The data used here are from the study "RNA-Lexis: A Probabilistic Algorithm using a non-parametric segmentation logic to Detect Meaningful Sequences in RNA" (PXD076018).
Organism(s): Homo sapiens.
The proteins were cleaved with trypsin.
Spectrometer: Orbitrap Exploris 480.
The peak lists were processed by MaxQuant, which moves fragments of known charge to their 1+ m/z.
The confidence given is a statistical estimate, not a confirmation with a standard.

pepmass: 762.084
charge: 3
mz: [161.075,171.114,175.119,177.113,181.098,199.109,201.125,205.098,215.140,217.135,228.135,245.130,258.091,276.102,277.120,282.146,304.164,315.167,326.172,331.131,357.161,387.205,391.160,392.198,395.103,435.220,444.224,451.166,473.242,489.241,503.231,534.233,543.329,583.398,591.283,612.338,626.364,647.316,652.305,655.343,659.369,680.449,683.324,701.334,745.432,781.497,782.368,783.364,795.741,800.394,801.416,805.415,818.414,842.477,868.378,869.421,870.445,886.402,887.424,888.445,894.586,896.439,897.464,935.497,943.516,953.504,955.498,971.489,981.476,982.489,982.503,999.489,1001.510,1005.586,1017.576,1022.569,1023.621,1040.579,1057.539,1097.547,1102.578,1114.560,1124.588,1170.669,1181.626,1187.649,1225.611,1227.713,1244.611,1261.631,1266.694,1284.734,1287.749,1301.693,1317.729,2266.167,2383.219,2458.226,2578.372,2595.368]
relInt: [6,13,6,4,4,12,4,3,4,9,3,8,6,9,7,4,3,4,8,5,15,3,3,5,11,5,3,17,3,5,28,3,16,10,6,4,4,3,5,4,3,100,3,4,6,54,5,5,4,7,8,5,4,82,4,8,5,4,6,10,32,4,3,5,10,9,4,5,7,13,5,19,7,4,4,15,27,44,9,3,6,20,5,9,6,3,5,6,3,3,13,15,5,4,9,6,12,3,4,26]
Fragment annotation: 680.449 (y6) | 781.497 (y7) | 894.586 (y8) | 503.231 (b4) | 1023.621 (y9) | 1114.560 (b11) | 1284.734 (y12) | 357.161 (b3-18) | 171.114 (int LG) | 199.109 (int PT) | 583.398 (y5) | 276.102 (b2) | 1057.539 (b10) | 869.421 (b8-18) | 277.120 (int FE) | 800.394 (b7) | 258.091 (b2-18) | 1227.713 (y11) | 175.119 (y1) | 887.424 (b8) | 161.075 (a1) | 982.503 (b9-18) | 315.167 (int SVQ) | 181.098 (int PT-18) | 215.140 (int IT) | 701.334 (b6) | 201.125 (int TV) | 391.160 (int GGFE) | 1261.631 (b12) | 683.324 (b6-18) | 1244.611 (b12-17) | 228.135 (int VQ) | 1097.547 (b11-17) | 205.098 (int GF)
Shortlist:
- [+57.0215]-MSVQPTVSLGGFEITPPVVLR [55%]
- M[+57.0215]SVQPTVSLGGFEITPPVVLR [15%]
Neutral mass: 2283.230 Da